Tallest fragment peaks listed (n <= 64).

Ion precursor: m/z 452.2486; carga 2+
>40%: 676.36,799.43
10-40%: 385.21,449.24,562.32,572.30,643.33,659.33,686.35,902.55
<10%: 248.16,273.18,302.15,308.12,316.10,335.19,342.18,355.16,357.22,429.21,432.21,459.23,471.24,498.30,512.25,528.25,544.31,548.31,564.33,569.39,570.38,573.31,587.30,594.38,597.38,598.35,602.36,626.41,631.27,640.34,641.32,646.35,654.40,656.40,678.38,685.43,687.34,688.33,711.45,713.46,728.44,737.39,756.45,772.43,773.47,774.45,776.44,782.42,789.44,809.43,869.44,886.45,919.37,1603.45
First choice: NININSTK (prob. 99%)
Modifications: none; Formula: C37H66N12O14; Monoisotopic mass: 902.4821 Da; Bonds covered: 6 of 7; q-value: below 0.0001; Organism: Flavobacterium johnsoniae; Precursor neutral mass: 902.483 Da
Matched peaks:
248.16 y2
335.19 y3
342.18 b3
429.21 int NINS
432.21 y4-17
449.24 y4
544.31 y5-18
562.32 y5
659.33 y6-17
676.36 y6
772.43 y7-17
789.44 y7

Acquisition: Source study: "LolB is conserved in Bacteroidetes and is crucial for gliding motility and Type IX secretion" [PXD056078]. Sample: Flavobacterium johnsoniae. Digestion was done with trypsin. MS used: timsTOF Pro.